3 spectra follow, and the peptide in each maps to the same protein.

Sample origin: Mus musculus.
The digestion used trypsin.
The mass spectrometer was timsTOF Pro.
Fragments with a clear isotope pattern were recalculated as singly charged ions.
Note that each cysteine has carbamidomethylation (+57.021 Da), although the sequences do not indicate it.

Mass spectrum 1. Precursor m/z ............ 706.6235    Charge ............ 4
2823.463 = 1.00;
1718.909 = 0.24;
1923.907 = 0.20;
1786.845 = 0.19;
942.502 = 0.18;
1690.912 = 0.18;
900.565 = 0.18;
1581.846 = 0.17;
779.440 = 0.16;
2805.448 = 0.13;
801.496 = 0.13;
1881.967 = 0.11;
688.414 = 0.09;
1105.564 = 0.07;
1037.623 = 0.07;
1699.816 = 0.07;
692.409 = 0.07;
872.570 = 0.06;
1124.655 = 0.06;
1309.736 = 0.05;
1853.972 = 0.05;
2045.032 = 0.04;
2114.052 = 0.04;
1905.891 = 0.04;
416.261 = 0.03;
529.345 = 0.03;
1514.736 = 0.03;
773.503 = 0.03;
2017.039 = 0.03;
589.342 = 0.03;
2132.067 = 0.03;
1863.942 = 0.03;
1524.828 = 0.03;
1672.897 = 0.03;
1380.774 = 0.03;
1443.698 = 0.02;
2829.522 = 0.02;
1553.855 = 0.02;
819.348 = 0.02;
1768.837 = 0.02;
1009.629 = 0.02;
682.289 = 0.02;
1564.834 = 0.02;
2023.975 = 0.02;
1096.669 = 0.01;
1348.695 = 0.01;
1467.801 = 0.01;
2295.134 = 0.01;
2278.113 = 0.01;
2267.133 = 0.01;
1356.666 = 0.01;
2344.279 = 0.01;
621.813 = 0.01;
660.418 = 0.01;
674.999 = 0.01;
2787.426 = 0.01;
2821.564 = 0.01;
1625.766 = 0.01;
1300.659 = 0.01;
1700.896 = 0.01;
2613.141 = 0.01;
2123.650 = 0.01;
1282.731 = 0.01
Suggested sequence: YRLVGVLVHSGQASGGHYYSYIIQR
Confidence: 0.98
Annotated peaks:
2823.463 prec
1718.909 b17
1923.907 y17
1786.845 y16
942.502 y7
1690.912 a17
900.565 b8
1581.846 b16
779.440 y6
801.496 b7
1881.967 b18
688.414 b6
1105.564 y8
1037.623 b9
1699.816 y15
692.409 y5
872.570 a8
1124.655 b10
1309.736 b12
1853.972 a18
2045.032 b19
2114.052 b20-H2O
1905.891 y17-H2O
416.261 y3
529.345 y4
1514.736 y13
773.503 a7
2017.039 a19
589.342 b5
2132.067 b20
1863.942 b18-H2O
1524.828 b15
1380.774 b13
1443.698 y12
1553.855 a16
1768.837 y16-H2O
1009.629 a9
1564.834 b16-NH3
1467.801 b14
2295.134 b21
2278.113 b21-NH3
2267.133 a21
1356.666 y11
621.813 y9++
660.418 a6
674.999 y18+++
1625.766 y14-NH3
1700.896 b17-H2O

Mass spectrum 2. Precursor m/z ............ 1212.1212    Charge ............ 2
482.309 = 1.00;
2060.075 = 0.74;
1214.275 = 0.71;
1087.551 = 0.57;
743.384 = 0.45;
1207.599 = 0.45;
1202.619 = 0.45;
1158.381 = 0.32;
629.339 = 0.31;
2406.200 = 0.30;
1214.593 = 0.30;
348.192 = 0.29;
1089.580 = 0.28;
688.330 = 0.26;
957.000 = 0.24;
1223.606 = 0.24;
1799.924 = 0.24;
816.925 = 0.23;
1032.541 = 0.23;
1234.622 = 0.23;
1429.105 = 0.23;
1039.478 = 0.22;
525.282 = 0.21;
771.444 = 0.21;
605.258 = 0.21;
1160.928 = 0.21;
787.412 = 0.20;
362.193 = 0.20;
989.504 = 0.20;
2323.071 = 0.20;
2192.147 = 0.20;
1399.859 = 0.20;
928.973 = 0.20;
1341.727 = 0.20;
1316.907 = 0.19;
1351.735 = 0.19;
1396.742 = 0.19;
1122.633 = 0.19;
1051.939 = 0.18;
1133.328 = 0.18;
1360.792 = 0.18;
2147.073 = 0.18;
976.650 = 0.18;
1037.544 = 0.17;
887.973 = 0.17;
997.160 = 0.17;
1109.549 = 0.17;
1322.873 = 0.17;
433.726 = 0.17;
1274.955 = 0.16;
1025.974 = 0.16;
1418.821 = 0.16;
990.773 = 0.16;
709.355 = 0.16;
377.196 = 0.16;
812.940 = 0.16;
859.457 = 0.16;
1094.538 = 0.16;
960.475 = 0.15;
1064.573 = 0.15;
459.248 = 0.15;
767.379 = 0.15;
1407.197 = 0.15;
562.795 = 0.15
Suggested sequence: YISFLWQVADLGSSLNM(ox)PPLR
Confidence: 0.99
Annotated peaks:
482.309 y4
2060.075 y18
1087.551 y10
743.384 y6
629.339 y5
348.192 ISF internal
957.000 y17++
1223.606 b10
1799.924 y16
2147.073 y19
1037.544 b8

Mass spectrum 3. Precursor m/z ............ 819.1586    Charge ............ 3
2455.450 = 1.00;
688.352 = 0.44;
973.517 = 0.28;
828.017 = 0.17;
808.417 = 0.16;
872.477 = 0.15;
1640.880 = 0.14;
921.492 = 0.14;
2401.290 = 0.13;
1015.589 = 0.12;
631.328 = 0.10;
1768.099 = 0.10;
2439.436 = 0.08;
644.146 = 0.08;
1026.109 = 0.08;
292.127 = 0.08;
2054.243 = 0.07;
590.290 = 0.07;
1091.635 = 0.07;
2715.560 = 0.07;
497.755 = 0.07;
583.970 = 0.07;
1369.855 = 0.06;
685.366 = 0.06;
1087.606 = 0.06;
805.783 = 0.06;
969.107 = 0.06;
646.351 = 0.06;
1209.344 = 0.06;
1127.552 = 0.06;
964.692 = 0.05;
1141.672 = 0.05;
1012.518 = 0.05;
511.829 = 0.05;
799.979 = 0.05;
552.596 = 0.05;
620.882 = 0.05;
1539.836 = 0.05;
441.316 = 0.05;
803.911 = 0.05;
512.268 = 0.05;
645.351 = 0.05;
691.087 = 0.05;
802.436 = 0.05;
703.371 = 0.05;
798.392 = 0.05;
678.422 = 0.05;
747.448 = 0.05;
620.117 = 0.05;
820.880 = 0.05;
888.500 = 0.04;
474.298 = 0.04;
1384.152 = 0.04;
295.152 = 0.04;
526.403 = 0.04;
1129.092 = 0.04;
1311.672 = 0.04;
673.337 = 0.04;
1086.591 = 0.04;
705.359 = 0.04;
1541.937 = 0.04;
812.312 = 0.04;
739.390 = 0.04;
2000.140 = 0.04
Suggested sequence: GAYLNALKIAKLLLTAIGYGHVR
Confidence: 0.99
Annotated peaks:
2455.450 prec
688.352 y6
973.517 y9
828.017 b16++
872.477 y8
1015.589 b10
631.328 y5
1768.099 b17
1026.109 y19++
292.127 b3
590.290 b6
1091.635 b21++
1369.855 b13
685.366 b7-H2O
969.107 y18++
441.316 KIAK internal
703.371 b7
747.448 y14-H2O++
1086.591 y10

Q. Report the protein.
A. Ubiquitin carboxyl-terminal hydrolase 9X (Usp9x, P70398).